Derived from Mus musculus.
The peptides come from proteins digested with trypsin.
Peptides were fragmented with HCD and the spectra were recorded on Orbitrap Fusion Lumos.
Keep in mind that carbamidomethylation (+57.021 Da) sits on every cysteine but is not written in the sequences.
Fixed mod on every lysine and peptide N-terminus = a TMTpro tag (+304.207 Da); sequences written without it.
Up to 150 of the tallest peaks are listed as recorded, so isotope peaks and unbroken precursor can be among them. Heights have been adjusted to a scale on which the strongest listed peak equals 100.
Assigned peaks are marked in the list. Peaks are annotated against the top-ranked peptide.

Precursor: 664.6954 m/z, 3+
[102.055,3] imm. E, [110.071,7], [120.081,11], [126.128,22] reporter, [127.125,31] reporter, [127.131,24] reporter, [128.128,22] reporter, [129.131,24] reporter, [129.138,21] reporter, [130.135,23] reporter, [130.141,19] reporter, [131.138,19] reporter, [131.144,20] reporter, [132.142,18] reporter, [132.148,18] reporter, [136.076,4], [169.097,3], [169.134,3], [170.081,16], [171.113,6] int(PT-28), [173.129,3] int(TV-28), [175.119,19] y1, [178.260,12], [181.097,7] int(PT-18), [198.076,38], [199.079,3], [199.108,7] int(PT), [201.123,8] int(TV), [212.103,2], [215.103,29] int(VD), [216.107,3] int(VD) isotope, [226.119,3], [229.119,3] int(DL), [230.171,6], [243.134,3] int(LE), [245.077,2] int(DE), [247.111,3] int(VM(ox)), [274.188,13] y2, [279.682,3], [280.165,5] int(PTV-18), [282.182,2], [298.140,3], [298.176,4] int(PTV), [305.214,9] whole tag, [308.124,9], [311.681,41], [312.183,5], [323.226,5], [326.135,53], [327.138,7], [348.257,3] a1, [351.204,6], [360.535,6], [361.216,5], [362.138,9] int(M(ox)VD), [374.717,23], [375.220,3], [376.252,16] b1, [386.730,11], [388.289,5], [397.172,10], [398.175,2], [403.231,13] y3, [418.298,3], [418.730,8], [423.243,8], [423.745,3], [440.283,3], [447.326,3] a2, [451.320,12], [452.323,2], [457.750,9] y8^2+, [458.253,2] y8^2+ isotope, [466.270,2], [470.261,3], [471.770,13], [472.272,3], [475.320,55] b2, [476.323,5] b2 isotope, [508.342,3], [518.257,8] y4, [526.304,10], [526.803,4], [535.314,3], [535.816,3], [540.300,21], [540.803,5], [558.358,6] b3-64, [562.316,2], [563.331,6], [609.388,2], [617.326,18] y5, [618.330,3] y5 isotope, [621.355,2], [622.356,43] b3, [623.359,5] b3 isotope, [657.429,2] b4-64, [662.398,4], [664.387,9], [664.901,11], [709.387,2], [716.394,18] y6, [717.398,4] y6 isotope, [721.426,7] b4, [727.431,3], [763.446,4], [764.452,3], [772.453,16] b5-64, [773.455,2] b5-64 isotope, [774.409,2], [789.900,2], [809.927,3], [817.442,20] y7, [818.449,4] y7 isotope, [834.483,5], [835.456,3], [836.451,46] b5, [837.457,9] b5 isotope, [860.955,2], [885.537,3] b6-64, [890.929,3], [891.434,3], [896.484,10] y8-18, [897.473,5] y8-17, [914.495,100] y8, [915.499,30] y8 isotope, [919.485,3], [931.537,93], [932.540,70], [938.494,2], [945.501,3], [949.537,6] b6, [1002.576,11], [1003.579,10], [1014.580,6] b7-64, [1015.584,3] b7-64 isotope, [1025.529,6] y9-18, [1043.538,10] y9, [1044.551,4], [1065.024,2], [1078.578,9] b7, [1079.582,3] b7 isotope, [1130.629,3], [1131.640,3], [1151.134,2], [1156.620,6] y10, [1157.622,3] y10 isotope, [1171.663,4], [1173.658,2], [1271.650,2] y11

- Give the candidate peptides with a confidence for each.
  #1 AVM(ox)VDLEPTVVDEVR - high, 99%

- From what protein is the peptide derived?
  Tubulin alpha-8 chain (Tuba8, Q9JJZ2), residues 65 to 79.

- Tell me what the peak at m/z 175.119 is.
  What appears at m/z 175.119 is y1, namely the last residue (R), charge 1+.

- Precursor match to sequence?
  The error is +3.7 ppm, given a calculated m/z of 664.6929.

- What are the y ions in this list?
  y1, y2, y3, y4, y5, y6, y7, y8, y9, y10 and y11.